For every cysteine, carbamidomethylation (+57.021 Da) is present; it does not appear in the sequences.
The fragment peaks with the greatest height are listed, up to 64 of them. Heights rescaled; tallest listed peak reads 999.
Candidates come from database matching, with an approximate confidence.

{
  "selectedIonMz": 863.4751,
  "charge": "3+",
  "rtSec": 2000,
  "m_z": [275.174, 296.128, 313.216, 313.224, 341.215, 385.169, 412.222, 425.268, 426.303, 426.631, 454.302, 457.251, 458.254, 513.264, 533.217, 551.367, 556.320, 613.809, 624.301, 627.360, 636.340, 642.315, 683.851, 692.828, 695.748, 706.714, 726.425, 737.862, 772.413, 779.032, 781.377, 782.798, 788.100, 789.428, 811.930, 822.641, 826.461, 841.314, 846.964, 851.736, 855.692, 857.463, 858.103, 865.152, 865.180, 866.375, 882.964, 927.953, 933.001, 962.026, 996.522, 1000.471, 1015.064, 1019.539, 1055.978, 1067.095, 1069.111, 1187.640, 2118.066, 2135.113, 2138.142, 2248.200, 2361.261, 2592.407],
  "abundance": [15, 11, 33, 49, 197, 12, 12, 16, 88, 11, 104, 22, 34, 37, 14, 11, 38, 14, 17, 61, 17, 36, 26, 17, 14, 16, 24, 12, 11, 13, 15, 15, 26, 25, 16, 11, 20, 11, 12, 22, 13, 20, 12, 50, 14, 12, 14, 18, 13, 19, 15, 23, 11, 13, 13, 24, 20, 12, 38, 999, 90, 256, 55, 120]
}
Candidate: GGIIIPDTAKEKPQEGEVVAVGPGAR
Chance of being right: 0.90
PTMs: none | Elemental formula: C113H190N32O37 | Calculated mass: 2587.3970 Da | Bond coverage: 11 of 25 | Source protein: Co-chaperonin GroES (groES, B8H164) | Species: Caulobacter vibrioides
Fragment annotation: 457.251 -> y5+, 556.320 -> y6+ +V, 627.360 -> y7+ +A, 726.425 -> y8+ +V, 811.930 -> y16++, 962.026 -> y19++ +TAK, 1019.539 -> y20++ +D, 2135.113 -> y21+ +P, 2248.200 -> y22+ +I, 2361.261 -> y23+ +I, 341.215 -> b4+, 454.302 -> b5+ +I, 789.428 -> b15++, 2118.066 -> y21-NH3+, 313.224 -> a4+, 857.463 -> parent-H2O+++, 385.169 -> internal PDTA, 513.264 -> internal PDTAK

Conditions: Organism: Caulobacter vibrioides NA1000. Sample conditions: strain: NA1000; material: whole cells. Protease for the digest: trypsin. The spectra were recorded on timsTOF Pro.